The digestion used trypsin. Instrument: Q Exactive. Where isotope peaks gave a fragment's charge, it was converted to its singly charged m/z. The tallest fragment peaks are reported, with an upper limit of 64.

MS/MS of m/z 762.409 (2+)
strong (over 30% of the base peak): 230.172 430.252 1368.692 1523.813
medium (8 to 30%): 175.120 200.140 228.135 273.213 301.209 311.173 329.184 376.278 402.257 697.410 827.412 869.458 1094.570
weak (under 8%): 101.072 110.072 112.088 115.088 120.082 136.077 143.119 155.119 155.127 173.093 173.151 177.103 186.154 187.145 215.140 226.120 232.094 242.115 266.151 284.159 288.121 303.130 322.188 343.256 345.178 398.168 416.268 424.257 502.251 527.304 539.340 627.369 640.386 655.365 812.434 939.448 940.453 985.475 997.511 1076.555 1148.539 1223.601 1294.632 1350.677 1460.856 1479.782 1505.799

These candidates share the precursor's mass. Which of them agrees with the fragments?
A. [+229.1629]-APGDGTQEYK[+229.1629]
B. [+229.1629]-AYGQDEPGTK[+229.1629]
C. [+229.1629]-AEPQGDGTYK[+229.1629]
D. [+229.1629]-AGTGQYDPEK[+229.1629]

Candidate C. Count the b and y ions that match: 6 for A, 4 for B, 16 for C and 4 for D.

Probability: 99%
Annotated peaks: 1523.813 -> p, 230.172 -> tag ion, 430.252 -> b2, 1094.570 -> y8, 697.410 -> y4, 376.278 -> y1, 301.209 -> b1, 402.257 -> a2, 827.412 -> b6, 273.213 -> a1, 869.458 -> y6, 539.340 -> y2, 655.365 -> b4, 1223.601 -> y9, 812.434 -> y5, 985.475 -> b8, 627.369 -> a4, 136.077 -> imm. Y, 101.072 -> imm. Q, 1148.539 -> b9, 640.386 -> y3, 398.168 -> internal PQGD, 1076.555 -> y8-H2O, 527.304 -> b3, 997.511 -> y7